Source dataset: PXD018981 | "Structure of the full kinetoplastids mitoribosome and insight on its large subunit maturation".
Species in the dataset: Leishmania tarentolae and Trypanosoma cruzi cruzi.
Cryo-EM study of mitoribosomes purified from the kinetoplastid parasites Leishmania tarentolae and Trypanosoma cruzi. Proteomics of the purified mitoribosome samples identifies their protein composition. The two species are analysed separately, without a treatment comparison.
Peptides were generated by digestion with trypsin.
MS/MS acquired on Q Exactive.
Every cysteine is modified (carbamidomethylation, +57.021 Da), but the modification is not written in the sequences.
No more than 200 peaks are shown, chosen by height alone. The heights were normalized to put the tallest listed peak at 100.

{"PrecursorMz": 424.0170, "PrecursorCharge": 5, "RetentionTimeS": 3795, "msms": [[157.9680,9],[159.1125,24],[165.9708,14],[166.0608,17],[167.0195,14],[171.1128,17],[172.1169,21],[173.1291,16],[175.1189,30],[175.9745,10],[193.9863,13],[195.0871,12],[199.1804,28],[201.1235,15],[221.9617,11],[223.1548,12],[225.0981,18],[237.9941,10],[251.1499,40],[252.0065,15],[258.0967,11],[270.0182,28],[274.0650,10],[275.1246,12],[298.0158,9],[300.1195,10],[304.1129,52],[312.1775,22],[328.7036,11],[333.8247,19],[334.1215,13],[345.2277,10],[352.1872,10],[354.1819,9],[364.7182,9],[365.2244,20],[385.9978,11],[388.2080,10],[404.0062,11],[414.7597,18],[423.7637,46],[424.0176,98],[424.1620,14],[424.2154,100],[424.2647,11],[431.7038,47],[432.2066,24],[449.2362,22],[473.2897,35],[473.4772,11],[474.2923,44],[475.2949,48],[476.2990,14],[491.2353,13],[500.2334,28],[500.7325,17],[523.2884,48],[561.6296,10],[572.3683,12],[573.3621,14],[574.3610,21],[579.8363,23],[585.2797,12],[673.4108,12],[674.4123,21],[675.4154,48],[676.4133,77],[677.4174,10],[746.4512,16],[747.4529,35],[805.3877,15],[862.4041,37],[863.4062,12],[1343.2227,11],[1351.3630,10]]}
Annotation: y1 at 175.12; a2 at 199.18; b4^2 at 251.15; y2 at 312.18; y10^3 at 333.82; LHH internal at 388.21; prec^5 at 424.02; prec^5 isotope at 424.22; y9^2 at 431.70; y9^2 isotope at 432.21; y3 at 449.24; y10^2 at 500.23; y10^2 isotope at 500.73; y8 at 805.39; y9 at 862.40; y9 isotope at 863.41
Proposed sequence: ILHHSVTSEIHGGGGGQHHR
Probability correct: 90%
Alternatives: -
Modifications: none
Precursor mass error: +0.7 ppm
Intensity explained: 33%
Bonds covered: 7 of 19
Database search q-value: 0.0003
Precursor neutral mass: 2115.049 Da